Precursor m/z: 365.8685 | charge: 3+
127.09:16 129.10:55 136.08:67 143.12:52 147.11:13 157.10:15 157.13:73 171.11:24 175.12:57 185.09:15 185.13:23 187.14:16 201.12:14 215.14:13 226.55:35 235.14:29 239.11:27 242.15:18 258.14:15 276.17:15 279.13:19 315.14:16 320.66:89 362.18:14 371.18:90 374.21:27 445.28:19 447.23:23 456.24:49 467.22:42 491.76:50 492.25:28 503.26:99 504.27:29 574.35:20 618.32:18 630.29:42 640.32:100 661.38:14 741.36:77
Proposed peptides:
1. LAGLTHEQAR	50%
2. LAGITHEQAR	50%
I/L variants: identical fragment masses.
Peak labels (best match): 143.12 is int(GL-CO), 157.13 is a2, 171.11 is int(GL), 175.12 is y1, 185.13 is b2, 187.14 is int(LT-CO), 215.14 is int(LT), 239.11 is int(TH), 242.15 is b3, 320.66 is y5^2+, 362.18 is y6-H2O^2+, 371.18 is y6^2+, 374.21 is y3, 447.23 is y8-H2O^2+, 456.24 is y8^2+, 491.76 is y9^2+, 503.26 is y4, 640.32 is y5, 741.36 is y6

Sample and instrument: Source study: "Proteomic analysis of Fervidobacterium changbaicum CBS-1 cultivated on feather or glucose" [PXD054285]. Sample: Fervidobacterium changbaicum. Conditions of this sample: strain: CBS-1; genome: CP026721. The peptides come from proteins digested with trypsin. Instrument: Orbitrap Exploris 480.